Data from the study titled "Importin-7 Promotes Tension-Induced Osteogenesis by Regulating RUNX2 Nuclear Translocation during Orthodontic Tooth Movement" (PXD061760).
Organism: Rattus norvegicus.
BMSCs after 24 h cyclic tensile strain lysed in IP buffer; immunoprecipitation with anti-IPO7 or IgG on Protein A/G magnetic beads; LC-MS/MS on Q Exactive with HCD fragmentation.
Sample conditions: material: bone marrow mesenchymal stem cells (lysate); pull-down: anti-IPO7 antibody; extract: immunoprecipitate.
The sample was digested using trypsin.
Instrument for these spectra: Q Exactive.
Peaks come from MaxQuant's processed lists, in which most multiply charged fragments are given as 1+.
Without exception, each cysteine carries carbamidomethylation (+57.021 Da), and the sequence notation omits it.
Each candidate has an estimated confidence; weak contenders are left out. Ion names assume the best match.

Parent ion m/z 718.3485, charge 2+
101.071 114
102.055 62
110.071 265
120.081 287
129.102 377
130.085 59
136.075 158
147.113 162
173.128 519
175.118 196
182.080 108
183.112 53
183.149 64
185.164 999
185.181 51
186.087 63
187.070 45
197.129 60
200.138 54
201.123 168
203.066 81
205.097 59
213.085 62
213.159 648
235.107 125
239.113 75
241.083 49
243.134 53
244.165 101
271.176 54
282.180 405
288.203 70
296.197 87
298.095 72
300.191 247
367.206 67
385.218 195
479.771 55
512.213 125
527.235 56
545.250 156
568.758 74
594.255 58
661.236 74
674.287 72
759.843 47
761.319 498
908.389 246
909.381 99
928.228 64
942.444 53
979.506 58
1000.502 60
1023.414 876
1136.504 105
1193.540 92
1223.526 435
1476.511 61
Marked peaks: y1 (147.113), y3 (385.218), y4 (545.250), y5 (674.287), y6 (761.319), y7 (908.389), y8 (1023.414), y8 2+ (512.213), y9 (1136.504), y9 2+ (568.758), y10 (1223.526), b2 (213.159), b3 (300.191), y1-H2O (129.102), y1-NH3 (130.085), y3-H2O (367.206), y4-H2O (527.235), b3-H2O (282.180), a2 (185.164), int. LS-CO (173.128), int. LS-H2O (183.112), int. LS (201.123), int. FS (235.107), int. HT (239.113), int. CH (298.095), immonium E (102.055), immonium H (110.071), immonium F (120.081)
Candidate peptides:
* VLSLN[+0.9840]FSECHTK (confidence 0.98)
Monoisotopic mass: 1434.6813 Da
Precursor mass error: +0.8 ppm
Explained intensity: 77%
Cleavages seen: 9 of 11
Source protein: G3BP stress granule assembly factor 2 (G3bp2, A0ABK0L449)
Position in protein: 82-93
Species: Rattus norvegicus
Order taken from the database: V1-L2, H10-T11